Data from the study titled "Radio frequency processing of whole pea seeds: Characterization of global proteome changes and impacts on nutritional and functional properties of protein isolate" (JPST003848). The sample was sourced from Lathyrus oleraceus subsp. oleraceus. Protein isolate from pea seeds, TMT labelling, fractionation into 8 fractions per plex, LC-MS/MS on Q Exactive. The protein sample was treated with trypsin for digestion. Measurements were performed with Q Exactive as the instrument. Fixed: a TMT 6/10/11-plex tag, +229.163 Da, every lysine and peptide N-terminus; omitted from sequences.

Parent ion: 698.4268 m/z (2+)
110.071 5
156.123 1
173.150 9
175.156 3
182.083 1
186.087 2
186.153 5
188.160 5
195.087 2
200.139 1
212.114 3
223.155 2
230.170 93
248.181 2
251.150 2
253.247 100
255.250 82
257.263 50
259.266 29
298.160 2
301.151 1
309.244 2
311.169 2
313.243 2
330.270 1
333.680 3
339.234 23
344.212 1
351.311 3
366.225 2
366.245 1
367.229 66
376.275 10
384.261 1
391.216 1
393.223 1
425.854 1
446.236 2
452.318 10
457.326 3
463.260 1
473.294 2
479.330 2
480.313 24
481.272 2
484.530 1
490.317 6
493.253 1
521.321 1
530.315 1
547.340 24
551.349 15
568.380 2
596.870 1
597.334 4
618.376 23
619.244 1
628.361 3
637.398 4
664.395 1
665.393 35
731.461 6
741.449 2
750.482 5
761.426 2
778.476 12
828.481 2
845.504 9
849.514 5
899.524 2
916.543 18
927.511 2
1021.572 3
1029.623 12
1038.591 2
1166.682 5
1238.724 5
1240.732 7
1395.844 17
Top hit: HIANIAGNK
Match probability: 80%
Alternatives: HIANLAGNK (confidence 20%)
The I/L forms fit the peaks equally well.
Neutral mass: 1394.839 Da
Matched peaks (first sequence): 230.170 intact tag, 367.229 b1+, 665.393 b4+, 480.313 b2+, 547.340 y3+, 618.376 y4+, 339.234 a1+, 916.543 y7+, 1395.844 precursor+, 551.349 b3+, 778.476 b5+, 1029.623 y8+, 376.275 y1+, 452.318 a2+, 845.504 y6+, 731.461 y5+, 490.317 y2+, 750.482 a5+, 849.514 b6+, 110.071 Imm-H, 637.398 a4+, 828.481 y6-NH3+, 473.294 y2-NH3+, 530.315 y3-NH3+